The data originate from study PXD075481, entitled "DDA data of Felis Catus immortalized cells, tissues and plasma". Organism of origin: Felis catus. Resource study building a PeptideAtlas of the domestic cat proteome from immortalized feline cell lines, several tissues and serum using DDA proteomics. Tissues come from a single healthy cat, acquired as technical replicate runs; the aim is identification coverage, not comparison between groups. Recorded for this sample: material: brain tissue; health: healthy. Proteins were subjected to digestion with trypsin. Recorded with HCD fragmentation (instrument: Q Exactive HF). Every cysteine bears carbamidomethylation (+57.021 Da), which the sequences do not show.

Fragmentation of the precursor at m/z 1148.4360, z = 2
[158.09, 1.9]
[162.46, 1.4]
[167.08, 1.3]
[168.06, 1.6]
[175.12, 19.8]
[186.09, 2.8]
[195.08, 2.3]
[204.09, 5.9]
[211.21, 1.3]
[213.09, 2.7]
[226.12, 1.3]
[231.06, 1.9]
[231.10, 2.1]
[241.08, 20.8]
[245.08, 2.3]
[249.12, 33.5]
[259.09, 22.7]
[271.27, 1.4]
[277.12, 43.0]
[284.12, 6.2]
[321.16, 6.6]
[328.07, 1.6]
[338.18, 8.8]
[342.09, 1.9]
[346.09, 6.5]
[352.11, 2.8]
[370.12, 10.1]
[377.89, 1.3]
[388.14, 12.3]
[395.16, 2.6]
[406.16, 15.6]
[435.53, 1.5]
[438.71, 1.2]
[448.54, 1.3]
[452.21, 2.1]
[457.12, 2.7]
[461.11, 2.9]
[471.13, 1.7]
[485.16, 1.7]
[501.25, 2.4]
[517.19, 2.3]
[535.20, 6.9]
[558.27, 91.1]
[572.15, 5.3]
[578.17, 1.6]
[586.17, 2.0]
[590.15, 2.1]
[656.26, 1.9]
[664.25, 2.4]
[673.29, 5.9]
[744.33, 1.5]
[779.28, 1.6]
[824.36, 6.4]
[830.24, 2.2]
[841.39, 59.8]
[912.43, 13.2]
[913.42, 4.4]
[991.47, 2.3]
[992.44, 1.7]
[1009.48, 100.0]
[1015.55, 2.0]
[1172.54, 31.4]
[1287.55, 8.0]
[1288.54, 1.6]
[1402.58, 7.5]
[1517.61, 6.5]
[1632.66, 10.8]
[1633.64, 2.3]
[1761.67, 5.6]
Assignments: 158.09 -> y1-NH3 | 175.12 -> y1 | 231.06 -> internal DD | 231.10 -> internal EE-CO | 241.08 -> internal EE-H2O | 245.08 -> internal ED | 249.12 -> a2 | 259.09 -> internal EE | 277.12 -> b2 | 284.12 -> internal PAD | 321.16 -> y2-NH3 | 338.18 -> y2 | 346.09 -> internal DDD | 370.12 -> internal EEE-H2O | 388.14 -> internal EEE | 406.16 -> b3 | 452.21 -> internal PAPAD | 461.11 -> internal DDDD | 501.25 -> y3 | 517.19 -> b4-H2O | 535.20 -> b4 | 558.27 -> y4 | 656.26 -> y5-NH3 | 664.25 -> b5 | 673.29 -> y5 | 744.33 -> y6 | 779.28 -> b6 | 824.36 -> y7-NH3 | 841.39 -> y7 | 912.43 -> y8 | 991.47 -> y9-H2O | 992.44 -> y9-NH3 | 1009.48 -> y9 | 1172.54 -> y10 | 1287.55 -> y11 | 1402.58 -> y12 | 1517.61 -> y13 | 1632.66 -> y14 | 1761.67 -> y15
Leading candidate: FEEEEDDDDYPAPADGYYR
Confidence: 99%
Lower-ranked matches: none
Modified residues: none | Formula: C100H130N22O41 | Calculated mass: 2294.8764 Da | Error: -8.2 ppm | Intensity explained: 90% | From protein: Synaptic vesicle glycoprotein 2A (SV2A, A0ABI8A9E8)